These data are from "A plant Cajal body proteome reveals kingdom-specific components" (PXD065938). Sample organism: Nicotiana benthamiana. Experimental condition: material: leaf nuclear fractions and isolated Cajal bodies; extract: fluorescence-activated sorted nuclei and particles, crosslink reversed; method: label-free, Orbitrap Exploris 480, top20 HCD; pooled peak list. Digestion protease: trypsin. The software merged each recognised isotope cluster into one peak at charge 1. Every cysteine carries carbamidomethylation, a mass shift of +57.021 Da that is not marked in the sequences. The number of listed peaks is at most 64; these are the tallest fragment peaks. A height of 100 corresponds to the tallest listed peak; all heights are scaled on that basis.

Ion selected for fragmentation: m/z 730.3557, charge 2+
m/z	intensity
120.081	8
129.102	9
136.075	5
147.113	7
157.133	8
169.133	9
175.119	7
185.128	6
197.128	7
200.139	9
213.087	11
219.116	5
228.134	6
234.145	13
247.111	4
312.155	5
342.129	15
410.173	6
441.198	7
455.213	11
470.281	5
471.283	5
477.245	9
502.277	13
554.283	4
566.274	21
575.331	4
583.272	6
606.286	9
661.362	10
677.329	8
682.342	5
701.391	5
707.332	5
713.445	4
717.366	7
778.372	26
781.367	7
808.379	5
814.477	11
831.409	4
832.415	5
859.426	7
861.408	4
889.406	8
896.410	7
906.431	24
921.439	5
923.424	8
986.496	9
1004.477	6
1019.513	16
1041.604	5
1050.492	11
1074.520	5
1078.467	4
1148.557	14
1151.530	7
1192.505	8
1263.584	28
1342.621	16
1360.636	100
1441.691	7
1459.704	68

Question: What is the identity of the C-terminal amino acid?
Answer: K = lysine.

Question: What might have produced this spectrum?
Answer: VPDQ(+0.98)LQTAEGWSK, 0.99

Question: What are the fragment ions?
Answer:
129.102: y1-H2O
147.113: y1
169.133: a2
197.128: b2
213.087: internal PD
234.145: y2
312.155: b3
342.129: internal PDQ(+0.98)
441.198: b4
455.213: internal PDQ(+0.98)L
477.245: y4
554.283: b5
566.274: y10-NH3++
583.272: internal PDQ(+0.98)LQ
606.286: y5
677.329: y6
682.342: b6
778.372: y7
889.406: y8-NH3
906.431: y8
1019.513: y9
1148.557: y10
1263.584: y11
1342.621: y12-H2O
1360.636: y12
1459.704: precursor